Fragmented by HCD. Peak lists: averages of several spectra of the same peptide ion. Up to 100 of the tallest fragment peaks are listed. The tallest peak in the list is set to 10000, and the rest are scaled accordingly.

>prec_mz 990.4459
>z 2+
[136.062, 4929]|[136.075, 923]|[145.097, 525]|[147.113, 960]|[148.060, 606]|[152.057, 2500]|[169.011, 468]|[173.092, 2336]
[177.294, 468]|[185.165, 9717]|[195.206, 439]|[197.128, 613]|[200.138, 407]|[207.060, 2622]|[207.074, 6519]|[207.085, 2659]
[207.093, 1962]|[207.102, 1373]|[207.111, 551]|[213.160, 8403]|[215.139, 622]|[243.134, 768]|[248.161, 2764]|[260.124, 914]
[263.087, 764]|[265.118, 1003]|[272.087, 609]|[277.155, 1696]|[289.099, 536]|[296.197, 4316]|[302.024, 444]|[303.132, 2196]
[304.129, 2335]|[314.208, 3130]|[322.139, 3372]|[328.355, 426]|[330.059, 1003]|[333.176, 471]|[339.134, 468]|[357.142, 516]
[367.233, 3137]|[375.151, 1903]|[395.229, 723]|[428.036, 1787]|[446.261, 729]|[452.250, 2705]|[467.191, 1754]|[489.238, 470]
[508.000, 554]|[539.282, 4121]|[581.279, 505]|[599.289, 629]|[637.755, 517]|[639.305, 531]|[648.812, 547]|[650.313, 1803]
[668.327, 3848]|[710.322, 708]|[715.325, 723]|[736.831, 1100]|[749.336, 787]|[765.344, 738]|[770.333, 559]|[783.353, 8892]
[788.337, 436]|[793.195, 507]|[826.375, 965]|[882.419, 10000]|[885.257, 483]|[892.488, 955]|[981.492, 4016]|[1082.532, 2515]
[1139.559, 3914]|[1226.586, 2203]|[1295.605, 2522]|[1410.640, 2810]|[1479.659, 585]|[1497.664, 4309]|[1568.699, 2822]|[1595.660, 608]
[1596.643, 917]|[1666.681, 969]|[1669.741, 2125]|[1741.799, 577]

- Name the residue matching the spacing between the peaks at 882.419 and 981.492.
  Taking the difference yields 99.073, in agreement with valine (V), residue mass 99.068.

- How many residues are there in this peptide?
  A total of 19 residues.

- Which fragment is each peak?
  {"y1": 147.113, "y2": 248.161, "y3": 395.229, "y4": 452.250, "y5": 539.282, "y6": 668.327, "y7": 783.353, "y8": 882.419, "y9": 981.492, "y10": 1082.532, "y11": 1139.559, "y12": 1226.586, "y15": 1595.660, "y16": 1666.681, "b2": 213.160, "b3": 314.208, "y6-H2O": 650.313, "y7-H2O": 765.344, "y13-H3PO4": 1295.605, "y14-H3PO4": 1410.640, "y15-H3PO4": 1497.664, "y15-H3PO4²⁺": 749.336, "y16-H3PO4": 1568.699, "y17-H3PO4": 1669.741, "b3-H2O": 296.197, "b4-H2O": 367.233, "a2": 185.165, "int TA-CO": 145.097, "int TA": 173.092, "int IT-H2O": 197.128, "int IT": 215.139, "int TAS": 260.124, "int TASD": 375.151, "y15 iso1": 1596.643}

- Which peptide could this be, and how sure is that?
  VITASDS(ph)SGTVVDESGFTK [strong]; VITAS(ph)DSSGTVVDESGFTK [very weak]
Too few site-determining ions to place the modification firmly.

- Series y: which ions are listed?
  y1, y2, y3, y4, y5, y6, y7, y8, y9, y10, y11, y12, y15 and y16.

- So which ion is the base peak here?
  The ion y8 accounts for m/z 882.419: the last 8 residues (VDESGFTK), charge 1+.

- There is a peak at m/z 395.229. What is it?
  The m/z 395.229 peak is y3, meaning the last 3 residues (FTK), charge 1+.